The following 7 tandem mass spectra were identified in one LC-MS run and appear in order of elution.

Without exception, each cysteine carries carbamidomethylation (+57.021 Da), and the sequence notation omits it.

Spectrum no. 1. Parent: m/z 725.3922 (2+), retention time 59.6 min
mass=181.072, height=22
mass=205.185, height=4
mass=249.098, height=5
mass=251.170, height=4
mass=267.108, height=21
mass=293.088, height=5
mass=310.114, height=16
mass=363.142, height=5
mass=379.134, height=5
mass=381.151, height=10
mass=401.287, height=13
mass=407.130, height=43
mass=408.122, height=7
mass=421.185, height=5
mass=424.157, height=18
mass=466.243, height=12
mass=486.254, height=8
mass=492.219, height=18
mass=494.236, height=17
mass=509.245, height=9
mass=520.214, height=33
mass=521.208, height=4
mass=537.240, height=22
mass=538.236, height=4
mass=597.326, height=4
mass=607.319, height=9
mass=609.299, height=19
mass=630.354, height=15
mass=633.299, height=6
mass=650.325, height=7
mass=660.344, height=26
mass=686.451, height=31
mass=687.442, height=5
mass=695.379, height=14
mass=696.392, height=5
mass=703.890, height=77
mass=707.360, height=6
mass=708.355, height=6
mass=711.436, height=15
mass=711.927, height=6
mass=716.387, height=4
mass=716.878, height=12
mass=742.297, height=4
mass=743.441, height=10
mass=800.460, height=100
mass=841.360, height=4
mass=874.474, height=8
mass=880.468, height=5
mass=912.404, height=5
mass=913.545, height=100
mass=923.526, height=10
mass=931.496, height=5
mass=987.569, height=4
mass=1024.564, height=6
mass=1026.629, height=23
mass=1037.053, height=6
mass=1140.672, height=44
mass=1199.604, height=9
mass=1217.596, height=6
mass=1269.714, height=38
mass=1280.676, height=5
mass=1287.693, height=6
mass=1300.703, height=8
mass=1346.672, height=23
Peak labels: [(401.287, "y3 +IIR"), (630.354, "y5 +ND"), (743.441, "y6 +I"), (800.460, "y7 +G"), (913.545, "y8 +I"), (1026.629, "y9 +I"), (1140.672, "y10 +N"), (1269.714, "y11 +E"), (181.072, "b1 +[Carbamyl]-H"), (310.114, "b2 +E"), (424.157, "b3 +N"), (537.240, "b4 +I"), (650.325, "b5 +I"), (407.130, "b3-NH3"), (520.214, "b4-NH3"), (633.299, "b5-NH3"), (509.245, "a4"), (716.387, "precursor-H2O^2+"), (716.878, "precursor-NH3^2+")]
Assignment: [Carbamyl]-HENIIGINDIIR (99%)
Mass error: -2.6 ppm | Backbone bonds with an ion: 8 of 11 | Order not fixed by the main ion series: N8-D9, I10-R12

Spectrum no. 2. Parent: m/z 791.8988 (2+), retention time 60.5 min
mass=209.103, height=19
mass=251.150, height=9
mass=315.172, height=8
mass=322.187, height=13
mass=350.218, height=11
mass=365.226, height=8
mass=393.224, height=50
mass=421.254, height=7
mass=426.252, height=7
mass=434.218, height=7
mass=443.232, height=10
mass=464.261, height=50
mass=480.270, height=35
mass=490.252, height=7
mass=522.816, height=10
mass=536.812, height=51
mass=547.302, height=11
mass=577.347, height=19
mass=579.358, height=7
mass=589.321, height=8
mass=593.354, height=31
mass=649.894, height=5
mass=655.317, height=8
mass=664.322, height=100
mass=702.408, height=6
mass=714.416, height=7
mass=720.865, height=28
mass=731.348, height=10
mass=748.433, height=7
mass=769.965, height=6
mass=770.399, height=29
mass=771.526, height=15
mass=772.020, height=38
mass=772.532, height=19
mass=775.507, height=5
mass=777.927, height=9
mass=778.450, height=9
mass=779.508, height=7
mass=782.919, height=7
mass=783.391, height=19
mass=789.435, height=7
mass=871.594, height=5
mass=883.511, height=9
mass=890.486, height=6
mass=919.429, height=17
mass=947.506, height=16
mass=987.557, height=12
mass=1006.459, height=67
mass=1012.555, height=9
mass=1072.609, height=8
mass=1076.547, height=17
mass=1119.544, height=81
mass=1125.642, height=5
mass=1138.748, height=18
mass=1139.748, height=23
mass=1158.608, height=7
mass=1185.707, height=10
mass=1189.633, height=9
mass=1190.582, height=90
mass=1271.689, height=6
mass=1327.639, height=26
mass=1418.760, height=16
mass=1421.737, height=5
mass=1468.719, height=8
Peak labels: [(434.218, "y3 +CVR"), (547.302, "y4 +L"), (919.429, "y7 +ENE"), (1006.459, "y8 +S"), (1119.544, "y9 +L"), (1190.582, "y10 +A"), (1327.639, "y11 +H"), (664.322, "y11^2+"), (720.865, "y12^2+ +I"), (393.224, "b3 +[Carbamyl]-VIH"), (464.261, "b4 +A"), (577.347, "b5 +L"), (655.317, "b11^2+"), (365.226, "a3"), (783.391, "precursor-NH3^2+"), (209.103, "int(HA)"), (251.150, "int(IH)"), (322.187, "int(IHA)")]
Assignment: [Carbamyl]-VIHALSENELCVR (99%)
Mass error: -6.5 ppm | Backbone bonds with an ion: 9 of 12 | Order not fixed by the main ion series: E7-E9, V12-R13

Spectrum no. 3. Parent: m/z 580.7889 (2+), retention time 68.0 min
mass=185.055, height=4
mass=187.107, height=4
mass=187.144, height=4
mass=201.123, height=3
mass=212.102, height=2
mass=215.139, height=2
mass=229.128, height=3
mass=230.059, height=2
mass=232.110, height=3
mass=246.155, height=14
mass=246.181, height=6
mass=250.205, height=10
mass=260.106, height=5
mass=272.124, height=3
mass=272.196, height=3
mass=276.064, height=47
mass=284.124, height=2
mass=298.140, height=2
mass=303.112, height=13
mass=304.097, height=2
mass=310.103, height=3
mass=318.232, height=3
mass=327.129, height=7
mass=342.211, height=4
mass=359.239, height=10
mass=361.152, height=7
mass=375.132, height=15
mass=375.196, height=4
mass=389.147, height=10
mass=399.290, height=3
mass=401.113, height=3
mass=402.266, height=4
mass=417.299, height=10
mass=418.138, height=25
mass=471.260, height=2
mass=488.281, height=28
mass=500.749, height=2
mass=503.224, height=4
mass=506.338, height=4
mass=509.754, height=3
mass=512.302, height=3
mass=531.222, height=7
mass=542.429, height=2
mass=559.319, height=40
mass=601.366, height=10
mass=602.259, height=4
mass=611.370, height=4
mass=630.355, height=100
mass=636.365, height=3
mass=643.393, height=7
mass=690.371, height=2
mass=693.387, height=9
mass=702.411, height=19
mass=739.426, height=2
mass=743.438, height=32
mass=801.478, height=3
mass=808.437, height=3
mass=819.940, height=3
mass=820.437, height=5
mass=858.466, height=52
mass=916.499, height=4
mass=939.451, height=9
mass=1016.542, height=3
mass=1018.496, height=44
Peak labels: [(246.155, "y2 +AR"), (359.239, "y3 +L"), (488.281, "y4 +E"), (559.319, "y5 +A"), (630.355, "y6 +A"), (743.438, "y7 +I"), (858.466, "y8 +D"), (1018.496, "y9 +C"), (509.754, "y9^2+"), (303.112, "b2 +[Carbamyl]-VC"), (418.138, "b3 +D"), (531.222, "b4 +I"), (602.259, "b5 +A"), (229.128, "y2-NH3"), (342.211, "y3-NH3"), (500.749, "y9-H2O^2+"), (503.224, "a4"), (272.124, "int(AAE)"), (276.064, "int(CD)"), (389.147, "int(CDI)")]
Assignment: [Carbamyl]-VCDIAAELAR (99%)
Mass error: -2.0 ppm | Backbone bonds with an ion: 8 of 9 | Order not fixed by the main ion series: A9-R10

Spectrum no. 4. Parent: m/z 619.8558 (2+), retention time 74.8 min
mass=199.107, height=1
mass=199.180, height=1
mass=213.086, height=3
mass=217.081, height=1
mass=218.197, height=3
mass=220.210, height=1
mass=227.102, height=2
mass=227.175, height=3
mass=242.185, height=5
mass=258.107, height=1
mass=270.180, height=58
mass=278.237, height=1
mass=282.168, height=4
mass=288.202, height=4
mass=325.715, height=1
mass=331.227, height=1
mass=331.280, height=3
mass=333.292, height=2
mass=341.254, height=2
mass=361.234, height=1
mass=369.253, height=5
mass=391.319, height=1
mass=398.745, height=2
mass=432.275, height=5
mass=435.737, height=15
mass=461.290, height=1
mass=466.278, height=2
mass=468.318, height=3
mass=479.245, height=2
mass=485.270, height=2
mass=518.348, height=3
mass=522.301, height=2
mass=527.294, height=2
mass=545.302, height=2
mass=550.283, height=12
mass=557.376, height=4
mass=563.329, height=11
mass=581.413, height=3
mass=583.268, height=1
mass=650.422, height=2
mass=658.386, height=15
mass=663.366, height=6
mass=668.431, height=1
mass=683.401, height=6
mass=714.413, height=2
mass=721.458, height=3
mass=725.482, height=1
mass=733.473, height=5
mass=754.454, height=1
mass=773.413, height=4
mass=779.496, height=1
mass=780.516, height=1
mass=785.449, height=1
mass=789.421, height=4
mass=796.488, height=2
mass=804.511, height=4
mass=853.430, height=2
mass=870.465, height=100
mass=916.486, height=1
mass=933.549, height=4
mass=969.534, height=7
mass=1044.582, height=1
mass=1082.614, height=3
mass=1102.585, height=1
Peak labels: [(288.202, "y2 +IR"), (545.302, "y4 +QE"), (658.386, "y5 +I"), (773.413, "y6 +D"), (870.465, "y7 +P"), (435.737, "y7^2+"), (969.534, "y8 +V"), (485.270, "y8^2+"), (1082.614, "y9 +L"), (270.180, "b2 +[Carbamyl]-LL"), (527.294, "y4-H2O"), (242.185, "a2"), (341.254, "a3"), (213.086, "int(PD)"), (258.107, "int(QE)"), (583.268, "int(PDIQE)")]
Assignment: [Carbamyl]-LLVPDIQEIR (99%)
Mass error: -4.8 ppm | Backbone bonds with an ion: 7 of 9 | Order not fixed by the main ion series: Q7-E8, I9-R10

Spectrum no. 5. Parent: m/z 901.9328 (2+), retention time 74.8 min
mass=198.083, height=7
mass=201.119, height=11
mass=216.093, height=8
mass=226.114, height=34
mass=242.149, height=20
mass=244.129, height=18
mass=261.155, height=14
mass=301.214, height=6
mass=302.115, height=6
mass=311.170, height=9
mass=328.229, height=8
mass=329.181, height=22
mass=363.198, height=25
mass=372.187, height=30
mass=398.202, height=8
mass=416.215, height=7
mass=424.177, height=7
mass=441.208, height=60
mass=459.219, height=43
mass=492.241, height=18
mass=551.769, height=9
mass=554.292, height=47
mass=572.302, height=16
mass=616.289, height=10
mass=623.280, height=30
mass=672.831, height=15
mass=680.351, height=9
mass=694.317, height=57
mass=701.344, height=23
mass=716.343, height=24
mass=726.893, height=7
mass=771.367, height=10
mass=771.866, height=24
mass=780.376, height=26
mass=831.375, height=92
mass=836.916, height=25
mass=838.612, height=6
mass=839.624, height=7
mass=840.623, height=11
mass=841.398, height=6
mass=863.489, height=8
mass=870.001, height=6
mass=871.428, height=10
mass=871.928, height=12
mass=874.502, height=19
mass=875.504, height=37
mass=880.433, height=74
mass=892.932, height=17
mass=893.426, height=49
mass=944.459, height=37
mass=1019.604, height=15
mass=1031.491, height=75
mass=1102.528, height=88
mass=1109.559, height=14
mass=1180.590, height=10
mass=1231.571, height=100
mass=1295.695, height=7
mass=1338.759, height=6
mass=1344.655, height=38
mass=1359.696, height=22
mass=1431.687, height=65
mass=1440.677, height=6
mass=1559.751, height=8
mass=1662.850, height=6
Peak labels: [(363.198, "y3 +STR"), (492.241, "y4 +E"), (623.280, "y5 +M"), (694.317, "y6 +A"), (831.375, "y7 +H"), (944.459, "y8 +L"), (1031.491, "y9 +S"), (1102.528, "y10 +A"), (551.769, "y10^2+"), (1231.571, "y11 +E"), (616.289, "y11^2+"), (1344.655, "y12 +L"), (672.831, "y12^2+"), (1431.687, "y13 +S"), (716.343, "y13^2+"), (1559.751, "y14 +Q"), (780.376, "y14^2+"), (836.916, "y15^2+ +L"), (244.129, "b2 +[Carbamyl]-SL"), (372.187, "b3 +Q"), (459.219, "b4 +S"), (572.302, "b5 +L"), (701.344, "b6 +E"), (1109.559, "b10"), (1180.590, "b11 +A"), (1440.677, "b13 +ME"), (771.367, "y14-H2O^2+"), (771.866, "y14-NH3^2+"), (441.208, "b4-H2O"), (554.292, "b5-H2O"), (841.398, "b8-H2O"), (892.932, "precursor-H2O^2+"), (893.426, "precursor-NH3^2+"), (242.149, "int(LQ)"), (311.170, "int(LQS-H2O)"), (329.181, "int(LQS)")]
Assignment: [Carbamyl]-SLQSLEASLHAMESTR (99%)
Mass error: -6.5 ppm | Backbone bonds with an ion: 13 of 15 | Order not fixed by the main ion series: S14-R16

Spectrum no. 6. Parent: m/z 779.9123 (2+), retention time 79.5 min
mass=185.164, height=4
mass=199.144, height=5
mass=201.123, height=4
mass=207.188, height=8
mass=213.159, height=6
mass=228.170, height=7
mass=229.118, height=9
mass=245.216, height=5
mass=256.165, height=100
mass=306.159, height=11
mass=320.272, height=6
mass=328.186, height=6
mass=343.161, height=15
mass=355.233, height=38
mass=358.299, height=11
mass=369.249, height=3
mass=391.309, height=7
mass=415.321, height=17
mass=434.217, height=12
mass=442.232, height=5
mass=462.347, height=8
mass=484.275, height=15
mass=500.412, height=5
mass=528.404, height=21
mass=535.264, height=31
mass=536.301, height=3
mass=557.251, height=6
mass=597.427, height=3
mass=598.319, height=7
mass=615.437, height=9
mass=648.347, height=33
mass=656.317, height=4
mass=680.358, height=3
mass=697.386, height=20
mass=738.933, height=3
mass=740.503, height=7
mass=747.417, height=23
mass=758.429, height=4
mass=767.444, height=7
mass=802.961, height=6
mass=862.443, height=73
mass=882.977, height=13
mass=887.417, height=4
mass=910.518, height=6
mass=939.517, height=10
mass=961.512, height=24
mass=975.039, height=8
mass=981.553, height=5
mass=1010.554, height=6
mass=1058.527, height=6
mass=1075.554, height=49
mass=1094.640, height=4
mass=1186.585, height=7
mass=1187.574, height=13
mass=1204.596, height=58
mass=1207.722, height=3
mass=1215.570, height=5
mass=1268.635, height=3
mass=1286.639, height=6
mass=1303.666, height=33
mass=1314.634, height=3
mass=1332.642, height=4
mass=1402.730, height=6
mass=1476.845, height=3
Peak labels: [(306.159, "y2 +MR"), (434.217, "y3 +Q"), (535.264, "y4 +T"), (648.347, "y5 +L"), (747.417, "y6 +V"), (862.443, "y7 +D"), (961.512, "y8 +V"), (1075.554, "y9 +N"), (1204.596, "y10 +E"), (1303.666, "y11 +V"), (1402.730, "y12 +V"), (256.165, "b2 +[Carbamyl]-LV"), (355.233, "b3 +V"), (484.275, "b4 +E"), (598.319, "b5 +N"), (697.386, "b6 +V"), (1058.527, "y9-NH3"), (1186.585, "y10-H2O"), (1187.574, "y10-NH3"), (1286.639, "y11-NH3"), (680.358, "b6-NH3"), (228.170, "a2"), (185.164, "int(VL-CO)"), (199.144, "int(VV)"), (201.123, "int(VE-CO)"), (213.159, "int(VL)"), (229.118, "int(VE)"), (328.186, "int(VVE)"), (343.161, "int(VEN)")]
Assignment: [Carbamyl]-LVVENVDVLTQMR (99%)
Mass error: -5.4 ppm | Backbone bonds with an ion: 11 of 12 | Order not fixed by the main ion series: M12-R13

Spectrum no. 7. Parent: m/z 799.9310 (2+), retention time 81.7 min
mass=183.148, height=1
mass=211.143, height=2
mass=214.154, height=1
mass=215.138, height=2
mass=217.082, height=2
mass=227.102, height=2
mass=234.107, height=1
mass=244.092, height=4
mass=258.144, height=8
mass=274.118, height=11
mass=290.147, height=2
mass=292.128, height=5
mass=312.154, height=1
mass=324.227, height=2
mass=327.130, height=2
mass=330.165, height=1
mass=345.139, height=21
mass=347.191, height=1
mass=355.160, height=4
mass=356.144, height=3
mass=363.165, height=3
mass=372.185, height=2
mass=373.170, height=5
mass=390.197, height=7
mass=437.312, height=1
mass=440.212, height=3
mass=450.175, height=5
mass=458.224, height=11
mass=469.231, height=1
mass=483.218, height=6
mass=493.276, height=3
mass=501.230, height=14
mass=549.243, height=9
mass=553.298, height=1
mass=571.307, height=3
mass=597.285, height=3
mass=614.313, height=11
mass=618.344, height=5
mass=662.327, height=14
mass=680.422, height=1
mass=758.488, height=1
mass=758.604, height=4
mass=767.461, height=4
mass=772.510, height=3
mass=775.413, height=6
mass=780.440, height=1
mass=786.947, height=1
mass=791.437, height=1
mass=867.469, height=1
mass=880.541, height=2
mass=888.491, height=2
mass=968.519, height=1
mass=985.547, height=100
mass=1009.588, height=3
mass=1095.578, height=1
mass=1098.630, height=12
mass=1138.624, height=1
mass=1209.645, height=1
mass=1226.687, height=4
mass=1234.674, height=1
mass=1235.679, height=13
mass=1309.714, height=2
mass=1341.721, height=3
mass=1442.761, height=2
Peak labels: [(290.147, "y2 +DR"), (450.175, "y3 +C"), (549.243, "y4 +V"), (662.327, "y5 +I"), (775.413, "y6 +I"), (888.491, "y7 +L"), (985.547, "y8 +P"), (493.276, "y8^2+"), (1098.630, "y9 +L"), (1226.687, "y10 +Q"), (1341.721, "y11 +D"), (1442.761, "y12 +T"), (258.144, "b2 +[Carbamyl]-LT"), (373.170, "b3 +D"), (501.230, "b4 +Q"), (614.313, "b5 +L"), (1309.714, "b11"), (968.519, "y8-NH3"), (355.160, "b3-H2O"), (483.218, "b4-H2O"), (597.285, "b5-NH3"), (183.148, "int(LP-CO)"), (211.143, "int(LP)"), (217.082, "int(TD)"), (244.092, "int(DQ)"), (324.227, "int(LPL)"), (327.130, "int(TDQ-H2O)"), (345.139, "int(TDQ)"), (437.312, "int(LPLI)"), (458.224, "int(TDQL)")]
Assignment: [Carbamyl]-LTDQLPLIIVCDR (99%)
Mass error: -1.5 ppm | Backbone bonds with an ion: 11 of 12 | Order not fixed by the main ion series: D12-R13

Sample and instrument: Sampled organism(s): Homo sapiens. The sample: strain: BT-474; material: cultured breast cancer cells; extract: full proteome, hydrophilic strong anion exchange fractionation; fraction: 9. Proteins were digested with trypsin. For these spectra the fragmentation method was HCD.